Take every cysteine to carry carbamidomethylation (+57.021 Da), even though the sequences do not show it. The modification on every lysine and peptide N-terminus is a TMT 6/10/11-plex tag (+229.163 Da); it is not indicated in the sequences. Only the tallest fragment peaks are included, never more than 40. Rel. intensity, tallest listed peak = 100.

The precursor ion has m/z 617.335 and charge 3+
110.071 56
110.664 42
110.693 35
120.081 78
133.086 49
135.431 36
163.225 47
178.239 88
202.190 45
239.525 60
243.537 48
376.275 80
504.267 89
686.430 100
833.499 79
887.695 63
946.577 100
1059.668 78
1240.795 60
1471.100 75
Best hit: TLIEFLLHFSQDSA, very likely, 90%
Mods: only the fixed ones; Monoisotopic mass: 1848.9825 Da; Share of listed intensity explained: 37%; Bond coverage: 4 of 13; Organism: Felis catus
Fragment ions: 946.58 -> b6, 686.43 -> b4, 833.50 -> b5, 120.08 -> imm F, 1059.67 -> b7, 110.07 -> imm H

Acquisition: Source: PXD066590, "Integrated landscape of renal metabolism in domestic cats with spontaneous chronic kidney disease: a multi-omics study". The sample analysed here came from Felis catus. Conditions of this sample: material: kidney medulla. Digestion enzyme: trypsin. Recorded on Orbitrap Fusion Lumos.